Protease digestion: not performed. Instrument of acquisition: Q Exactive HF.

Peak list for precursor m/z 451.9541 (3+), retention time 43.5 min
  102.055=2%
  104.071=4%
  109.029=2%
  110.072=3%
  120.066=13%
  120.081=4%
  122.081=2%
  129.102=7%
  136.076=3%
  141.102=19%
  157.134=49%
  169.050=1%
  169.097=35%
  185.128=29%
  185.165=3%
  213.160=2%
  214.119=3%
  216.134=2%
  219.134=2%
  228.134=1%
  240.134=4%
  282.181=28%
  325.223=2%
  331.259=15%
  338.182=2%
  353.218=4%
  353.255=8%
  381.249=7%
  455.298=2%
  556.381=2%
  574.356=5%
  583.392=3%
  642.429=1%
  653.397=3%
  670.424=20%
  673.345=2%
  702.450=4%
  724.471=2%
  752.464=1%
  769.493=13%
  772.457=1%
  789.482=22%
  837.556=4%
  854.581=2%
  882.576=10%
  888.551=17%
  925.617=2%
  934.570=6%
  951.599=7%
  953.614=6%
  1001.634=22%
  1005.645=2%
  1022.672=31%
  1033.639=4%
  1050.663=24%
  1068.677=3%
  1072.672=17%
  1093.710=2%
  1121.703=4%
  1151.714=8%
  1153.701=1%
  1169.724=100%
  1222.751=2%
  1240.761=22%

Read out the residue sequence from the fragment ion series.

The precursor's neutral mass is 1352.840 Da, given m/z 451.9541 and charge 3+.

y series | from C-terminus | start H2O + H+ (19.018):
y1 120.066: +101.048 = T
y2 219.134: +99.068 = V
y(n) 574.356: +355.222 = a gap of unknown composition
y(n) 702.450: +128.094 = K
y(n) 789.482: +87.032 = S
y(n) 888.551: +99.069 = V
y(n) 1001.634: +113.083 = L/I
y(n) 1072.672: +71.038 = A
y(n) 1169.724: +97.052 = P
y(n) 1240.761: +71.037 = A
Gap from the last y ion to MH+: 113.09 = L/I

b ladder, read from the N-terminal end, beginning with a proton (1.007):
b2 185.128: +184.121 = a gap consistent with A + L/I
b3 282.181: +97.053 = P
b4 353.218: +71.037 = A

That gives LAPALVSK[355.222]VT; these steps do not settle the rest. Read L as L or I.

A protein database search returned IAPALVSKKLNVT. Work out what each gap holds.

The gap of 355.222 is KLN, calculated 355.222.
The peptide's calculated mass is 1352.839 Da.

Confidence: 99%
Peak assignments: y1 120.066 | y2 219.134 | y5 574.356 | y6 702.450 | y7 789.482 | y8 888.551 | y9 1001.634 | y10 1072.672 | y11 1169.724 | y12 1240.761 | b2 185.128 | b3 282.181 | b4 353.218 | y1-H2O 102.055 | y7-NH3 772.457 | y11-H2O 1151.714 | y12-H2O 1222.751 | a2 157.134 | a4 325.223 | internal-AP-CO 141.102 | internal-AP 169.097 | internal-LV-CO 185.165 | internal-LV 213.160 | internal-NV 214.119 | internal-SK 216.134 | internal-LN 228.134 | internal-APA 240.134 | internal-PALV 381.249 | internal-KLNV 455.298